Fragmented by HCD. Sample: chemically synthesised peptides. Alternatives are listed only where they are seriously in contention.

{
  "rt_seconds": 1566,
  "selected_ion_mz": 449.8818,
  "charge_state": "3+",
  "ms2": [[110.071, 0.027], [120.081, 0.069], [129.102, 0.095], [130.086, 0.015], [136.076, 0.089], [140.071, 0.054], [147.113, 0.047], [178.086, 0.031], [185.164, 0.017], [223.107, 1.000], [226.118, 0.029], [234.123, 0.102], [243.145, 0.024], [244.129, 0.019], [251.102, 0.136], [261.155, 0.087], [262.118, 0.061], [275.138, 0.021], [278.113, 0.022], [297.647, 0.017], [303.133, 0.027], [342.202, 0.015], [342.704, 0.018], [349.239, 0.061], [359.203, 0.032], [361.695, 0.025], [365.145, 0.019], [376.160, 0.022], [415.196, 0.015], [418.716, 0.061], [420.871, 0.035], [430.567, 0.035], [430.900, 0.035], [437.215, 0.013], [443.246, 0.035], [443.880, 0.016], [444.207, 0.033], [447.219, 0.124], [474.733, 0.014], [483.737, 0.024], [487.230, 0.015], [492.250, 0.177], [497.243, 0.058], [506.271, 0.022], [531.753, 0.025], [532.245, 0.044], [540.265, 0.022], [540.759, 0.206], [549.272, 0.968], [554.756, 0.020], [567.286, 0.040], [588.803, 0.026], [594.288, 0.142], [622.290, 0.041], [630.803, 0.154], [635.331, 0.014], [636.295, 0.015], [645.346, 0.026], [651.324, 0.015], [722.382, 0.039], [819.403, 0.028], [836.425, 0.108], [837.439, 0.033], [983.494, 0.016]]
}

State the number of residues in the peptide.
11 residues.

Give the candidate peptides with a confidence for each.
- SYNFNKFGENK (prob. 0.99)

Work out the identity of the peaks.
147.113: y(1)
261.155: y(2)
447.219: y(4)
594.288: y(5)
297.647: y(5)++
722.382: y(6)
361.695: y(6)++
836.425: y(7)
418.716: y(7)++
983.494: y(8)
492.250: y(8)++
549.272: y(9)++
630.803: y(10)++
420.871: y(10)+++
251.102: b(2)
365.145: b(3)
129.102: y(1)-H2O
130.086: y(1)-NH3
243.145: y(2)-H2O
244.129: y(2)-NH3
819.403: y(7)-NH3
483.737: y(8)-NH3++
540.265: y(9)-H2O++
540.759: y(9)-NH3++
622.290: y(10)-NH3++
223.107: a(2)
443.880: precursor-H2O+++
444.207: precursor-NH3+++
234.123: int NF-CO
262.118: int NF
278.113: int YN
376.160: int NFN
120.081: imm(F)
136.076: imm(Y)